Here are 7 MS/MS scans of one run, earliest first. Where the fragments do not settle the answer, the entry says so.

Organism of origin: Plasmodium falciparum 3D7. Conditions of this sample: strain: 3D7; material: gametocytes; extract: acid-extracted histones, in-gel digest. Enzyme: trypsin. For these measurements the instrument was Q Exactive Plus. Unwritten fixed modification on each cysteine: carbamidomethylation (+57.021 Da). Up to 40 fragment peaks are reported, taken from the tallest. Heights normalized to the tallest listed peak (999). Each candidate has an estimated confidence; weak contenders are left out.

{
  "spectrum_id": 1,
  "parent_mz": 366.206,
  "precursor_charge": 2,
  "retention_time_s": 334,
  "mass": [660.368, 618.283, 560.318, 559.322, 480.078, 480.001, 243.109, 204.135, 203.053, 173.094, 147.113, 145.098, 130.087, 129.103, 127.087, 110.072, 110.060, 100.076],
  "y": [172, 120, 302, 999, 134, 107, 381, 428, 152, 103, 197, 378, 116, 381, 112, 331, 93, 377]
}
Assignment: ATGNAIGK [very likely, 85%] / other [long shot, 15%]
Chemical formula: C30H54N10O11
Neutral mass: 730.397 Da
Order not shown by the fragments: G3-I6
Fragment ions: 559.32 y6, 204.14 y2, 243.11 int(GNA), 129.10 y1-H2O, 145.10 a2, 147.11 y1, 660.37 y7, 130.09 y1-NH3, 173.09 b2

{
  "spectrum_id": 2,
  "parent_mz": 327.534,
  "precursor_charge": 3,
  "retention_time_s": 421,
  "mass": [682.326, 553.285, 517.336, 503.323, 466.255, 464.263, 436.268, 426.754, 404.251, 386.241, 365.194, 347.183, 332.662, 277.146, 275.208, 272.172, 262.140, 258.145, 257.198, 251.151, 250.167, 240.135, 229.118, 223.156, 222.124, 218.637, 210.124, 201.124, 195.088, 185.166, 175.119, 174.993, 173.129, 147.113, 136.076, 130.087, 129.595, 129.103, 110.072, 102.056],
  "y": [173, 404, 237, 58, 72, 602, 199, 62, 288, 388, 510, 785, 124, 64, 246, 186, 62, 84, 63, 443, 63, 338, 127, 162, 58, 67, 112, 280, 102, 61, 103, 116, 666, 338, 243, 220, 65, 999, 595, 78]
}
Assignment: HLNVLEKK [near certain, 98%]
Chemical formula: C44H77N13O12
Neutral mass: 979.580 Da
Order not shown by the fragments: H1-L2
Fragment ions: 129.10 y1-H2O, 347.18 b3-H2O, 464.26 b4, 110.07 imm(H), 365.19 b3, 251.15 b2, 386.24 y3-H2O, 240.14 int(EK-H2O), 147.11 y1, 404.25 y3, 275.21 y2, 517.34 y4, 130.09 y1-NH3, 436.27 a4, 223.16 a2, 258.15 int(EK), 102.06 imm(E), 129.60 y2-NH3 2+, 250.17 y4-H2O 2+, 257.20 y2-H2O

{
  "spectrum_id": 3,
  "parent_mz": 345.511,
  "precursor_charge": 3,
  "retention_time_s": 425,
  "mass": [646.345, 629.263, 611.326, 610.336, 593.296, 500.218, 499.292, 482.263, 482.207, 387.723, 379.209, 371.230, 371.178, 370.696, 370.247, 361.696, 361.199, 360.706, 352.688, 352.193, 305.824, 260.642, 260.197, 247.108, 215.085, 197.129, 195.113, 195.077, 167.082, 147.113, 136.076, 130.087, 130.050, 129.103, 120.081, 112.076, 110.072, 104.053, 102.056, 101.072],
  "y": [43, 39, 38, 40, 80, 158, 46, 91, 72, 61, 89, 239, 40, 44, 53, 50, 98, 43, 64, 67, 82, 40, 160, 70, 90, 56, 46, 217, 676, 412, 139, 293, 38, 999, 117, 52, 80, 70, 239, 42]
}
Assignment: EMKEEQLK [very likely, 90%]
Chemical formula: C43H75N11O16S
Neutral mass: 1033.511 Da
Order not shown by the fragments: E1-M2, E4-Q6
Fragment ions: 129.10 y1-H2O, 147.11 y1, 130.09 y1-NH3, 102.06 a1, 371.23 y3-NH3, 260.20 y2, 500.22 b4-H2O, 379.21 y6-NH3 2+, 104.05 imm(M), 387.72 y6 2+, 370.25 y3-H2O, 499.29 y4-H2O, 646.35 y5, 101.07 imm(Q), 371.18 b3-H2O, 629.26 b5-H2O

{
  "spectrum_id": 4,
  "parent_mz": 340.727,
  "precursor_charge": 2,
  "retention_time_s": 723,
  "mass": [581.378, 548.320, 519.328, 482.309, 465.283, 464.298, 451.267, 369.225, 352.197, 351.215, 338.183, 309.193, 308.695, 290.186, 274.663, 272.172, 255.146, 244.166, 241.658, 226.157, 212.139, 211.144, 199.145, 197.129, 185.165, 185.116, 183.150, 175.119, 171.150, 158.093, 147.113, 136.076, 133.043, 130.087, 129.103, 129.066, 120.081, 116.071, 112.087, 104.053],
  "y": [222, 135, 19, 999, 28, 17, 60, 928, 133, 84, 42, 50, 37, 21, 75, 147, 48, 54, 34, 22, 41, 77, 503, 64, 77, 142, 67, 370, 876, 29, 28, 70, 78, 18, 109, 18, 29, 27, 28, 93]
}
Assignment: not identified
Neutral mass: 679.439 Da

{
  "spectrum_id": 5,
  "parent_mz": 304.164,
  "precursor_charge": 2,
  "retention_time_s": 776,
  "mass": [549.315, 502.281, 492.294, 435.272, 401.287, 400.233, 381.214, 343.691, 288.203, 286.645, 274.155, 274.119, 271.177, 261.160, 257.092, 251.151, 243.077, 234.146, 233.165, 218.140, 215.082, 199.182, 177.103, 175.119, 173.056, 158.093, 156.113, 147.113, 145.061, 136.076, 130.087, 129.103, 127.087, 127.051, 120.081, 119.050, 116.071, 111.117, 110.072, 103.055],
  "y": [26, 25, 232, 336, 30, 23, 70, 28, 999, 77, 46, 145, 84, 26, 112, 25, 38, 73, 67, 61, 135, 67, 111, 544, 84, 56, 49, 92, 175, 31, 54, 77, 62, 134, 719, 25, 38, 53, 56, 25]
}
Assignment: no peptide assigned
Neutral mass: 606.313 Da

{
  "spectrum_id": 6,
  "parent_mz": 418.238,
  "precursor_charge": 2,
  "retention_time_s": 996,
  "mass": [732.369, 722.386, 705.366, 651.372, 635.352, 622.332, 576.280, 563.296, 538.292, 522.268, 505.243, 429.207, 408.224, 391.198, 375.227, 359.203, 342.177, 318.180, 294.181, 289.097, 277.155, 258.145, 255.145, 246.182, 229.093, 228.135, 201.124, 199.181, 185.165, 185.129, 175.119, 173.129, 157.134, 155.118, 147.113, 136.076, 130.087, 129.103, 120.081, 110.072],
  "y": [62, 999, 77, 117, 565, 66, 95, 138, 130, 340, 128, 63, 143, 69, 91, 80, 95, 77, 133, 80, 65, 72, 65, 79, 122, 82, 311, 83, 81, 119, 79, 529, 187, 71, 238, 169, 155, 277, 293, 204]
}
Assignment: LSINNFK [near certain, 98%]
Chemical formula: C38H62N10O11
Neutral mass: 834.461 Da
Order not shown by the fragments: none
Fragment ions: 722.39 y6, 635.35 y5, 173.13 a2, 522.27 y4, 201.12 b2, 120.08 imm(F), 129.10 y1-H2O, 147.11 y1, 130.09 y1-NH3, 408.22 y3, 294.18 y2, 505.24 y4-NH3, 229.09 int(NN), 342.18 int(INN), 228.14 int(IN), 318.18 y5 2+, 391.20 y3-NH3, 277.16 y2-NH3, 429.21 int(SINN)

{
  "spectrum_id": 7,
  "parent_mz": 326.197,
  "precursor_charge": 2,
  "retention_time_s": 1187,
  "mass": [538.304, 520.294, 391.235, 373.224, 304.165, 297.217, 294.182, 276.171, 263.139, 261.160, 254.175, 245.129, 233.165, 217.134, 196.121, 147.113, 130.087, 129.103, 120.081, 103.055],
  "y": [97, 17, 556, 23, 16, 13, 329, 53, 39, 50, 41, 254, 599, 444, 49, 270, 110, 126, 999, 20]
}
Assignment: no reliable match
Neutral mass: 650.379 Da